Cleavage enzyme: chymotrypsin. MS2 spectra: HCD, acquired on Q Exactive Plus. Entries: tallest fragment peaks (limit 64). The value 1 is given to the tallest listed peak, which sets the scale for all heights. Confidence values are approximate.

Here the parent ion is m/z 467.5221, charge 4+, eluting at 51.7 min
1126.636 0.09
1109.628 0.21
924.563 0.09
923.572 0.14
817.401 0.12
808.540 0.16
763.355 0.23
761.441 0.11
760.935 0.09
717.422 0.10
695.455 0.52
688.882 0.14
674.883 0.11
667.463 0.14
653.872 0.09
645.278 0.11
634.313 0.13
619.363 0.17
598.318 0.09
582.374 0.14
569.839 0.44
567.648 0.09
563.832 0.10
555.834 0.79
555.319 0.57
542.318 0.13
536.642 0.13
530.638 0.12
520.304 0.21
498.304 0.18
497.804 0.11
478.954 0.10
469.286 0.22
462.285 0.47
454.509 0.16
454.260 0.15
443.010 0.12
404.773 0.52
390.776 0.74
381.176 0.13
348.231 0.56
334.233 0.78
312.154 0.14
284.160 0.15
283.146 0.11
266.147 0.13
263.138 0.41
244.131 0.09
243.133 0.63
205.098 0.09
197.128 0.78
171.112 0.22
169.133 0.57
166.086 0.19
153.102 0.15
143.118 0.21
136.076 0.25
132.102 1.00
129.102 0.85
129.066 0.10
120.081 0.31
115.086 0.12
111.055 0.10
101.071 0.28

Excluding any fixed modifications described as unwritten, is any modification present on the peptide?
No, none.

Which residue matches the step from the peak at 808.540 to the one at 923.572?
The gap comes to 115.032. The residue that fits is aspartate (D), residue mass 115.027.

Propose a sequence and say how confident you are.
IKRTPVIDADKPVSSQL
ID confidence: firm
Lower-ranked matches: none close

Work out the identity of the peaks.
132.10 is y1; 695.46 is b6; 348.23 is b6^2+; 808.54 is b7; 404.77 is b7^2+; 923.57 is b8; 462.29 is b8^2+; 497.80 is b9^2+; 1109.63 is b10; 555.32 is b10^2+; 619.36 is b11^2+; 717.42 is b13^2+; 760.94 is b14^2+; 536.64 is b15^3+; 243.13 is y2-NH3; 667.46 is a6; 266.15 is internal-PVS-H2O; 284.16 is internal-PVS; 101.07 is imm(Q); 761.44 is b14^2+ M+1

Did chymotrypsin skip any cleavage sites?
None.

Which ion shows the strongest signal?
Peak at m/z 132.102, assigned y1: the last residue (L), charge 1+.

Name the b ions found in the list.
b6, b7, b8, b9, b10, b11, b13, b14 and b15.

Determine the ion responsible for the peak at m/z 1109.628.
Assignment for m/z 1109.628: b10, i.e. the first 10 residues (IKRTPVIDAD), charge 1+.